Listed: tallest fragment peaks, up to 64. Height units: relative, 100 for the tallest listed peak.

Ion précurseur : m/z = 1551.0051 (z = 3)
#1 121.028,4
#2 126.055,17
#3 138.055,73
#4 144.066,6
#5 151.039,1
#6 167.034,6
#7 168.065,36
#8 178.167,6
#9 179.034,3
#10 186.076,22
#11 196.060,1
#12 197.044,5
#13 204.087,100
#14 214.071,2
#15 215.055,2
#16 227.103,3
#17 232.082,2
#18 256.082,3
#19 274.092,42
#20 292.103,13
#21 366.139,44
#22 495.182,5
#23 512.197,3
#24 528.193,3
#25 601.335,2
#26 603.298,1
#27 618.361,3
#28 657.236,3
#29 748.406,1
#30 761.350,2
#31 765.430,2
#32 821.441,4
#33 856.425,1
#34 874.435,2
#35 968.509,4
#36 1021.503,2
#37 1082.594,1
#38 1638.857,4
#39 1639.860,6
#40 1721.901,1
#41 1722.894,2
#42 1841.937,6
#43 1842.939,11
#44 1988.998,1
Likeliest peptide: MTQESALIFPFLNK, glycosylated (about 3010 Da of glycan, composition uncertain), taking the precursor as the M+2 isotope peak
Match probability: 90%
Measured neutral mass: 4649.993 Da
Peak identities: 618.361: y5 | 765.430: y6 | 761.350: b7 | 874.435: b8 | 1021.503: b9 | 601.335: y5-NH3 | 748.406: y6-NH3 | 856.425: b8-H2O | 138.055: oxonium HexNAc fragment | 144.066: oxonium HexNAc fragment | 168.065: oxonium HexNAc-2H2O | 186.076: oxonium HexNAc-H2O | 204.087: oxonium HexNAc | 366.139: oxonium HexHexNAc | 512.197: oxonium HexHexNAcFuc | 528.193: oxonium Hex2HexNAc | 1638.857: Y0 | 1841.937: Y1 | 1639.860: Y0 iso1 | 1842.939: Y1 iso1

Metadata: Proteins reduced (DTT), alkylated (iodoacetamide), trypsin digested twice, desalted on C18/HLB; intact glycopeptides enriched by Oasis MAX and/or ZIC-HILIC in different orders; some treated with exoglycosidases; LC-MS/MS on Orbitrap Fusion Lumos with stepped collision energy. Recorded for this sample: organism: Mus musculus; material: brain; treatment: untreated; extract: C18 desalting, MAX then HILIC glycopeptide enrichment. Protein cleavage by trypsin. Data were collected with HCD fragmentation on Orbitrap Fusion Lumos.